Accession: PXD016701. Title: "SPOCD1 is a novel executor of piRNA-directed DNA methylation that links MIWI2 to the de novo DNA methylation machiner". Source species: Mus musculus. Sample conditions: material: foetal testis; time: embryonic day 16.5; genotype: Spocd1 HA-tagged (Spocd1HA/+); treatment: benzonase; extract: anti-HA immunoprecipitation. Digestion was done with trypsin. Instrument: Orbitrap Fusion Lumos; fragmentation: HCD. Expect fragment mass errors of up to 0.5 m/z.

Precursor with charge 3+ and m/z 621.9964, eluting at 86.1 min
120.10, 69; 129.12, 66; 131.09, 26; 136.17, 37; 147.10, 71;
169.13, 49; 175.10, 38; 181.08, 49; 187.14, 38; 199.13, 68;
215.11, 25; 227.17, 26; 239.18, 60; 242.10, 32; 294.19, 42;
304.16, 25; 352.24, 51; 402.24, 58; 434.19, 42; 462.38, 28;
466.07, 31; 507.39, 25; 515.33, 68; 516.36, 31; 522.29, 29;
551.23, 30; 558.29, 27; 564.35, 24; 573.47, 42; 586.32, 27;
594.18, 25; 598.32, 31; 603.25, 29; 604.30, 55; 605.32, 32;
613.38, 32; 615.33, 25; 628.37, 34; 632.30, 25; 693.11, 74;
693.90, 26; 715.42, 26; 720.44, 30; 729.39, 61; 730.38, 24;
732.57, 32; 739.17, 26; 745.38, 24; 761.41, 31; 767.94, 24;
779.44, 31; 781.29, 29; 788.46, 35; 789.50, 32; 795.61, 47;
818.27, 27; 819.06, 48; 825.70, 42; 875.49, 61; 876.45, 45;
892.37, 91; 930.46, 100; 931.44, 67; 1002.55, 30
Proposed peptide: LTANKDFQASC(cam)LLGVAR (prob. 0.99)
Mods: carbamidomethylation on C11; Elemental formula: C80H134N24O25S; Monoisotopic mass: 1862.9673 Da; Precursor error: +0.1 ppm; Cleavages seen: 7 of 16; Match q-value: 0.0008; Organism: Mus musculus; Neutral mass: 1862.967 Da; Stretches of unproven order: L1-T2, A3-A9, G14-A16
Assignments: 120.10 is Imm-F | 515.33 is y5 | 875.49 is y8 | 402.24 is y4 | 825.70 is y15++ | 187.14 is a2 | 175.10 is y1 | 788.46 is y7 | 628.37 is y6 | 516.36 is y5 isotope | 215.11 is b2 | 615.33 is a6